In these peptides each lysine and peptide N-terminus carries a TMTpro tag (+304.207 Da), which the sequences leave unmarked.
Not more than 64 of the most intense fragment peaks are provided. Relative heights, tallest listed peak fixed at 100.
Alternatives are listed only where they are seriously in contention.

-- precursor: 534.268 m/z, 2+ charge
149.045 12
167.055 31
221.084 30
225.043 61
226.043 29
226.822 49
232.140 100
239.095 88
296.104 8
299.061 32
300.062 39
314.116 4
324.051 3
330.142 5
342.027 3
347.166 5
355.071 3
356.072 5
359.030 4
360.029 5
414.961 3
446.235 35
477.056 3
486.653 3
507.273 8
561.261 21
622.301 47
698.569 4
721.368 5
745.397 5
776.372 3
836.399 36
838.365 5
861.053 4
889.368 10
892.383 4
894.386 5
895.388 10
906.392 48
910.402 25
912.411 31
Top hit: SDDVN(+0.98)GR
Estimated confidence: 0.95
Molecular formula: C36[13C]7H71N11[15N]2O18
Calculated mass: 1066.5216 Da
Intensity explained: 31%
Bonds covered: 4 of 6
Neutral mass: 1066.521 Da
Assigned peaks:
- 232.140: y2
- 330.142: y3-NH3
- 347.166: y3
- 446.235: y4
- 507.273: b2
- 561.261: y5
- 622.301: b3
- 721.368: b4
- 836.399: b5

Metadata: Proteins were digested with trypsin. Mass spectrometer: Orbitrap Fusion Lumos.